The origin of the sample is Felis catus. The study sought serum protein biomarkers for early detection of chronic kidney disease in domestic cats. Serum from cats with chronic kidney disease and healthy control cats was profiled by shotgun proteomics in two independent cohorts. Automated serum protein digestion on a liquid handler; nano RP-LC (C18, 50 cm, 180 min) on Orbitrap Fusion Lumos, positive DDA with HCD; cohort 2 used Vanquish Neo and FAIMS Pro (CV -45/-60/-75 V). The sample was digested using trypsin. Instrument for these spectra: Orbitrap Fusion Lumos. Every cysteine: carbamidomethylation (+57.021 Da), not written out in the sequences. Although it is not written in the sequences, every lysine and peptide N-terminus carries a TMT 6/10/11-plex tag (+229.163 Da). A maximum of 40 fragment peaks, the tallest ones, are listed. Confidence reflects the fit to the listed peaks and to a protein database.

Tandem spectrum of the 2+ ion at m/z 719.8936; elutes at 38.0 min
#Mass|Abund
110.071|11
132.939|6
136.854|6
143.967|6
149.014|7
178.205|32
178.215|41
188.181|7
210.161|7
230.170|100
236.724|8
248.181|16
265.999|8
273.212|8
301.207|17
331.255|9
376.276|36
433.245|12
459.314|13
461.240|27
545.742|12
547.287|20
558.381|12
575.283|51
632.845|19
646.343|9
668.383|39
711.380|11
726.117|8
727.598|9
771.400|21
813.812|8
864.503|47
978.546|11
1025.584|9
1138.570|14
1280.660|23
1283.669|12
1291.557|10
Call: ACNPVYEK (98%)
Bond coverage: 5 of 7
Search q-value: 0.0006
Protein: Notch receptor 3 (JAG2, A0ABI7ZXG8)
Position in protein: 1629-1636
Peak assignments:
376.276: y1
668.383: y3
864.503: y5
978.546: y6
1138.570: y7
301.207: b1
461.240: b2
575.283: b3
771.400: b5
273.212: a1
433.245: a2
547.287: a3
711.380: p-NH3²⁺
230.170: tag ion